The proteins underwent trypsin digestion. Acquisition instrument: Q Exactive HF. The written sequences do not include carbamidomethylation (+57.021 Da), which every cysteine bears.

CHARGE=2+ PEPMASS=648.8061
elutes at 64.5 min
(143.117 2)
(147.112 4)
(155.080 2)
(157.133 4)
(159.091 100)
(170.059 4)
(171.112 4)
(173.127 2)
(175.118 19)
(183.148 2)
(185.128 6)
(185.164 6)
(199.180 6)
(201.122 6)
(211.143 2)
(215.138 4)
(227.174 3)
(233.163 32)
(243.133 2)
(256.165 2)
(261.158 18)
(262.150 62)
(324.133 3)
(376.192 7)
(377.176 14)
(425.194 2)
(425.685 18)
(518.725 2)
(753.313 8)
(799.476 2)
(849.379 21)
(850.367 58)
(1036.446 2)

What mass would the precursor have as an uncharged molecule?
First m/z − 1.00728, then × 2: 1295.598 Da.

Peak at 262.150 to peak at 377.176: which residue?
The peaks are 115.026 apart, matching asparagine (N) with deamidation with residue mass 115.027.

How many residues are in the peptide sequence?
11 residues in total.

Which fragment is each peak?
155.080 [int PG] | 159.091 [immonium W] | 175.118 [y1] | 233.163 [a2] | 261.158 [b2] | 262.150 [y2] | 377.176 [y3] | 425.685 [y8(2+)] | 518.725 [y9(2+)] | 753.313 [y7] | 850.367 [y8] | 1036.446 [y9]

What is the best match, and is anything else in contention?
FLWPGFGDN(deam)SR [firm]

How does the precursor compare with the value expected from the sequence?
Calculated m/z: 648.8040; error: +3.2 ppm.

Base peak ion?
mz=159.091; ion=immonium W; description=the immonium ion of tryptophan

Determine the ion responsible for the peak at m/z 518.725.
The peak at m/z 518.725 is assigned to y9(2+), which represents the last 9 residues (WPGFGDNSR), charge 2+.